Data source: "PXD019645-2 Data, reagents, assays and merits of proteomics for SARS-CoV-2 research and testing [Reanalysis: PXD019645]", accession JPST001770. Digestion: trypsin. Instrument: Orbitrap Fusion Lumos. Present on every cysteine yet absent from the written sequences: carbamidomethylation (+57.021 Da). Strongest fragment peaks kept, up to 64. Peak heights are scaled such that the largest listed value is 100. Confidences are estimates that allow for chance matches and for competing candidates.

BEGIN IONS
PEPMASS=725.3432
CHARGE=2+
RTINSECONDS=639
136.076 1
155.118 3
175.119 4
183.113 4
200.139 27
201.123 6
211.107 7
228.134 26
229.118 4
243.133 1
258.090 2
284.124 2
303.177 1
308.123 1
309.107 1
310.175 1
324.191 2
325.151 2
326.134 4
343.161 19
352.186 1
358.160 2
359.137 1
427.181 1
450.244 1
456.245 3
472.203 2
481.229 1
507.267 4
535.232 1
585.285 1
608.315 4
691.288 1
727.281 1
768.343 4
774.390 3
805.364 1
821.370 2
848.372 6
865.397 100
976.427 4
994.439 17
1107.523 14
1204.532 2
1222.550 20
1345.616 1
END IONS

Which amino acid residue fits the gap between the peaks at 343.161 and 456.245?
The residue mass of leucine or isoleucine (L/I) is 113.084, which matches the gap of 113.084.

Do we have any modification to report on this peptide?
No, nothing to report.

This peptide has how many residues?
12 residues long.

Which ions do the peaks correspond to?
175.119 -> y1; 303.177 -> y2; 450.244 -> y3; 507.267 -> y4; 608.315 -> y5; 768.343 -> y6; 865.397 -> y7; 994.439 -> y8; 1107.523 -> y9; 1222.550 -> y10; 228.134 -> b2; 343.161 -> b3; 456.245 -> b4; 585.285 -> b5; 848.372 -> y7-17; 976.427 -> y8-18; 1204.532 -> y10-18; 211.107 -> b2-17; 325.151 -> b3-18; 326.134 -> b3-17; 200.139 -> a2; 201.123 -> int LD-28; 229.118 -> int LD; 243.133 -> int LE; 258.090 -> int PC; 358.160 -> int DLE; 359.137 -> int PCT; 691.288 -> int PCTGFQ

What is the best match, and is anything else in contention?
NLDLEPCTGFQR (0.99)

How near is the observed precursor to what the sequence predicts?
The m/z should be 725.3432 in theory, so the error is 0.0 ppm.

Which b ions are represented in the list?
b2, b3, b4 and b5.

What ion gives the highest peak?
You are looking at y7 at m/z 865.397, which corresponds to the last 7 residues (PCTGFQR), charge 1+.

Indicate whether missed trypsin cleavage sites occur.
None.